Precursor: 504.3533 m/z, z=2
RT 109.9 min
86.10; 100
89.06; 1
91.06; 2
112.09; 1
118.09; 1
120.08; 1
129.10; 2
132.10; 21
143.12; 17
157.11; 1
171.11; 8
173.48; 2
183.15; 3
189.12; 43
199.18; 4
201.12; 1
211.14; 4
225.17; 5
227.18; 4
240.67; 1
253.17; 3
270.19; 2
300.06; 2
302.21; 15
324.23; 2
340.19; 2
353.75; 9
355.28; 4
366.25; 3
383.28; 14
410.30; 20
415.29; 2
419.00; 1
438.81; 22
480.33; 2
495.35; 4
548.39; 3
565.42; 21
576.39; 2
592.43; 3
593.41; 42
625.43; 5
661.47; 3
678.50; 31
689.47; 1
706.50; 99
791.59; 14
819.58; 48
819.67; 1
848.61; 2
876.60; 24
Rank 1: RLLPLLLGL (99%)
Mods: none | Molecular formula: C49H90N12O10 | Monoisotopic mass: 1006.6903 Da | Error: +1.7 ppm | Intensity explained: 92% | Backbone bonds with an ion: 7 of 8 | From protein: AP-5 complex subunit beta-1 (AP5B1, Q2VPB7) | Residues: 119-127 | Taxon: Homo sapiens | Measured neutral mass: 1006.692 Da
Annotated peaks: y1 at 132.10; y2 at 189.12; y3 at 302.21; y4 at 415.29; y6 at 625.43; b2 at 270.19; b3 at 383.28; b4 at 480.33; b4^2 at 240.67; b5 at 593.41; b6 at 706.50; b6^2 at 353.75; b7 at 819.58; b7^2 at 410.30; b8 at 876.60; b8^2 at 438.81; y2-H2O at 171.11; b2-NH3 at 253.17; b3-NH3 at 366.25; b5-NH3 at 576.39; b6-NH3 at 689.47; a3 at 355.28; a5 at 565.42; a6 at 678.50; a7 at 791.59; a8 at 848.61; precursor-H2O^2 at 495.35; internal LP-CO at 183.15; internal LL-CO at 199.18; internal LP at 211.14; internal LL at 227.18; internal LLP at 324.23; imm L/I at 86.10; imm R-NH3 at 112.09

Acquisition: Organism: Homo sapiens. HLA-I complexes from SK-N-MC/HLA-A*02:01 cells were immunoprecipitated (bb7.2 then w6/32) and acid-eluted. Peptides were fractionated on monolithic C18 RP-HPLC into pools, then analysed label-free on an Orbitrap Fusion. Conditions of this sample: run type: fraction series; strain: SK-N-MC expressing HLA-A*02:01; material: cells; health: Ewing sarcoma; treatment: interferon gamma; dose: 100 IU/mL; time: 24 h; extract: HLA class I peptides (bb7.2 immunoprecipitation); fraction: 8. Prep note: protease digestion skipped. Instrument: Orbitrap Fusion; fragmentation: HCD.